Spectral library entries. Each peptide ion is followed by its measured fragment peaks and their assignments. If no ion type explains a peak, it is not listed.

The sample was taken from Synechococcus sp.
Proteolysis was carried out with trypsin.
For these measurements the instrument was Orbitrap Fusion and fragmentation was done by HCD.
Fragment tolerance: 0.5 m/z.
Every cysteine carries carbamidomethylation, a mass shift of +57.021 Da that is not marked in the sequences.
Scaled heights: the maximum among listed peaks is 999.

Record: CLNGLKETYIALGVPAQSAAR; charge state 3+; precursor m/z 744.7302
136.16 100 imm. Y
157.15 37 y1-H2O
175.13 48 y1
246.17 99 y2
274.18 32 b2
350.72 97 y7^2
388.25 61 b3
404.34 52 y4
530.36 43 a5
532.35 71 y5
558.36 65 b5
603.38 98 y6
683.34 47 y7-NH3
700.42 999 y7
701.41 237 y7 isotope
799.51 75 y8
856.46 423 y9
857.52 137 y9 isotope
898.50 32 b8-H2O
916.49 56 b8
969.61 93 y10
970.65 36 y10 isotope
1040.56 65 y11
1061.60 47 b9-H2O
1079.52 152 b9
1080.54 56 b9 isotope
1192.69 38 b10
1193.62 34 b10 isotope
1263.57 64 b11
Estimated confidence: 0.99